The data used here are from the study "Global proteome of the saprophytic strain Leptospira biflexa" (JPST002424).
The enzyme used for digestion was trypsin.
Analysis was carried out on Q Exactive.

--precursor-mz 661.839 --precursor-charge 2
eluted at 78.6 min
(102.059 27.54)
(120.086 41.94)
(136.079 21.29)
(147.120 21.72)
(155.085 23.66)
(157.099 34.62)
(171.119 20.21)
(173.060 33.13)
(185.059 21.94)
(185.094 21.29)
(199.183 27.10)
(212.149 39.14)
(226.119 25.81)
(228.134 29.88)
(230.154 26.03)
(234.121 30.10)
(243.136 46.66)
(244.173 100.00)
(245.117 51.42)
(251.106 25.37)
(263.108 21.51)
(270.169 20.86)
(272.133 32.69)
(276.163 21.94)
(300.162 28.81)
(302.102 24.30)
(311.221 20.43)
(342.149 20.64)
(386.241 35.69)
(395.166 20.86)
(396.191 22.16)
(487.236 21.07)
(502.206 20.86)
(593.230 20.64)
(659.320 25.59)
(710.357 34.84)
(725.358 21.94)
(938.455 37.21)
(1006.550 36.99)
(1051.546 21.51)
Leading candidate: DGVIADFETVEK (prob. 90%)
Modified residues: none; Elemental formula: C58H91N13O22; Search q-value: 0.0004; Residues whose order the peaks leave open: D1-G2, A5-V10
Assigned peaks:
(102.059 27.54) = immonium E
(120.086 41.94) = immonium F
(136.079 21.29) = unknown
(147.120 21.72) = y(1)
(155.085 23.66) = unknown
(157.099 34.62) = unknown
(171.119 20.21) = unknown
(173.060 33.13) = b(2)
(185.059 21.94) = unknown
(185.094 21.29) = unknown
(199.183 27.10) = unknown
(212.149 39.14) = unknown
(226.119 25.81) = unknown
(228.134 29.88) = unknown
(230.154 26.03) = unknown
(234.121 30.10) = unknown
(243.136 46.66) = unknown
(244.173 100.00) = unknown
(245.117 51.42) = unknown
(251.106 25.37) = unknown
(263.108 21.51) = unknown
(270.169 20.86) = unknown
(272.133 32.69) = b(3)
(276.163 21.94) = y(2)
(300.162 28.81) = unknown
(302.102 24.30) = unknown
(311.221 20.43) = unknown
(342.149 20.64) = unknown
(386.241 35.69) = unknown
(395.166 20.86) = unknown
(396.191 22.16) = unknown
(487.236 21.07) = unknown
(502.206 20.86) = unknown
(593.230 20.64) = unknown
(659.320 25.59) = unknown
(710.357 34.84) = unknown
(725.358 21.94) = unknown
(938.455 37.21) = y(8)
(1006.550 36.99) = unknown
(1051.546 21.51) = y(9)